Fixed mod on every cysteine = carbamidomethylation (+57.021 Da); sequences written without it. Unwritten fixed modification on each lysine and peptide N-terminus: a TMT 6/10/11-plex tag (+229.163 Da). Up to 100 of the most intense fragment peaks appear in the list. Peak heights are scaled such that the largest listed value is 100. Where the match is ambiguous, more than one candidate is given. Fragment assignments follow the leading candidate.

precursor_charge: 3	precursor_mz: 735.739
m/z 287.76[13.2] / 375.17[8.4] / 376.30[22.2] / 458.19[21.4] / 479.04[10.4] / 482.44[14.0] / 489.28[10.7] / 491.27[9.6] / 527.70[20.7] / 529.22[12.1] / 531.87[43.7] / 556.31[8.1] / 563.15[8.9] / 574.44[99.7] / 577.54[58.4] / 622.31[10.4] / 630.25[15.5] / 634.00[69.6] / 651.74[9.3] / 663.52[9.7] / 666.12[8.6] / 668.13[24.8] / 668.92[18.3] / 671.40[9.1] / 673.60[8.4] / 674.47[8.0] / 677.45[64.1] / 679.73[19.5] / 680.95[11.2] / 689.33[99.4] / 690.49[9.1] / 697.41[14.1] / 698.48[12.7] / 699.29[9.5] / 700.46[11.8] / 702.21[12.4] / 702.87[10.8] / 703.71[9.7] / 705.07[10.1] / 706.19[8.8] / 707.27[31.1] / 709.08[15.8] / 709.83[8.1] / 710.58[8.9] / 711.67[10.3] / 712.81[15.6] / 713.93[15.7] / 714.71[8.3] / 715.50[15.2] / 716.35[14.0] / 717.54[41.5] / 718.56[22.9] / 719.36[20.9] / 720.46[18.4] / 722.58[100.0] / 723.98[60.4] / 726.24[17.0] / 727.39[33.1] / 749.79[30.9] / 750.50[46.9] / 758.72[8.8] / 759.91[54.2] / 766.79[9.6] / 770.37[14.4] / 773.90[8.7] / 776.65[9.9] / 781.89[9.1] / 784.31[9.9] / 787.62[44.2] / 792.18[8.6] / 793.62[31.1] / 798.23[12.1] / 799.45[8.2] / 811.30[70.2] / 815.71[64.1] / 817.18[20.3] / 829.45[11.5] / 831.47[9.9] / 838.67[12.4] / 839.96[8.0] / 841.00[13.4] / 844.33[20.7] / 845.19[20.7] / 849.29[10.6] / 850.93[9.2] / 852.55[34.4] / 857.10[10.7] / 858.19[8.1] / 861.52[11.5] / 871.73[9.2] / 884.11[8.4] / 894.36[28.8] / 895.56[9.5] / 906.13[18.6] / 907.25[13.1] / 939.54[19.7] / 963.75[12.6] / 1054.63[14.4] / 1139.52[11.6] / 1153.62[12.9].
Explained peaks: 376.30 = y1 +K; 574.44 = y3 +PT; 689.33 = y4 +D; 852.55 = y5 +Y; 939.54 = y6 +S; 712.81 = y10(2+); 850.93 = y12(2+) +YL; 894.36 = b5; 1054.63 = b6 +C; 1153.62 = b7 +V; 577.54 = b7(2+); 634.00 = b8(2+) +L; 677.45 = b9(2+) +S; 749.79 = b10-H2O(2+); 690.49 = y4 isotope; 895.56 = b5 isotope
Proposed peptide: FQYLLCVLSYDPTK (prob. 99%)
Modified residues: only the fixed ones
Theoretical neutral mass: 2204.1957 Da
Matched intensity: 28%
Cleavages seen: 10 of 13
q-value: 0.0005
Source protein: Thiopurine S-methyltransferase (TPMT, P51580)
Organism: Homo sapiens
Observed mass: 2204.195 Da

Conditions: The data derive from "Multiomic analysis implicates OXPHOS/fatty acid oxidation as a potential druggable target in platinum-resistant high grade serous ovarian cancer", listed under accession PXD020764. Organism: Homo sapiens. Conditions of this sample: material: cells; health: high grade serous ovarian cancer; extract: acetyl-lysine peptide enrichment (acetylome); multiplexed conditions: cell line pairs (platinum-sensitive and resistant), carboplatin 8 h, 24 h or vehicle, plus bridge channel. Enzyme: trypsin. Note that the data were acquired on Orbitrap Fusion with CID fragmentation. Fragments were measured at unit resolution, so match them within 0.5 m/z.